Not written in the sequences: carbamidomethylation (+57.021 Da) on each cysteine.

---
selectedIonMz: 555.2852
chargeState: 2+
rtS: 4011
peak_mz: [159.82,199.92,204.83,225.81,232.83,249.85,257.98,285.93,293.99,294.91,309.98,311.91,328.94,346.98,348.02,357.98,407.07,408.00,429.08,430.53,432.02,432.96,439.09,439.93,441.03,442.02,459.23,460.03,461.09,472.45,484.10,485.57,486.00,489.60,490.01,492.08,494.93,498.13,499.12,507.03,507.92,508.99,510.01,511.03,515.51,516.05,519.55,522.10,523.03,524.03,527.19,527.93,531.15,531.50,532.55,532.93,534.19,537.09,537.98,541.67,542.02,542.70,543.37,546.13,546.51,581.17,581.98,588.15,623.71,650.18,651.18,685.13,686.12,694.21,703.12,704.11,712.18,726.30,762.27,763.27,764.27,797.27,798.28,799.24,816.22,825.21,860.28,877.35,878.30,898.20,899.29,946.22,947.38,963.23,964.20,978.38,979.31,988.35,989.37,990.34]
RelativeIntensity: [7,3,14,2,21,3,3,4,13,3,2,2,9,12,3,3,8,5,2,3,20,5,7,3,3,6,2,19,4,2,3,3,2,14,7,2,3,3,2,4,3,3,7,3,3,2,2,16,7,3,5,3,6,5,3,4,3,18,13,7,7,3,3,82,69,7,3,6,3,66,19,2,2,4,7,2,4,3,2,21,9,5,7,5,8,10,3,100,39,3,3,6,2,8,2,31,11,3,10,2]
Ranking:
  MTNIQDIFK (prob. 99%)
Elemental formula: C49H80N12O15S | Explained intensity: 63% | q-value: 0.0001 | Residues whose order the peaks leave open: none
Peak labels: 204.83 -> a2, 232.83 -> b2, 293.99 -> y2, 328.94 -> b3-H2O, 346.98 -> b3, 407.07 -> y3, 432.02 -> a4, 442.02 -> b4-H2O, 460.03 -> b4, 461.09 -> b4 13C, 489.60 -> y8^2, 522.10 -> y4, 523.03 -> y4 13C, 546.13 -> parent-H2O^2, 588.15 -> b5, 650.18 -> y5, 651.18 -> y5 13C, 685.13 -> b6-H2O, 703.12 -> b6, 704.11 -> b6 13C, 763.27 -> y6, 764.27 -> y6 13C, 798.28 -> b7-H2O, 816.22 -> b7, 860.28 -> y7-NH3, 877.35 -> y7, 878.30 -> y7 13C, 963.23 -> b8, 964.20 -> b8 13C, 978.38 -> y8, 979.31 -> y8 13C

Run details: The origin of the sample is Rhizobium cf. leguminosarum. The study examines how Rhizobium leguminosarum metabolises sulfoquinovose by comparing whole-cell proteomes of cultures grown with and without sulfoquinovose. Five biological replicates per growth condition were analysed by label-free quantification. The proteins had been digested by trypsin. MS instrument: LTQ Orbitrap Elite | fragmentation: CID. Fragment tolerance: 0.5 m/z.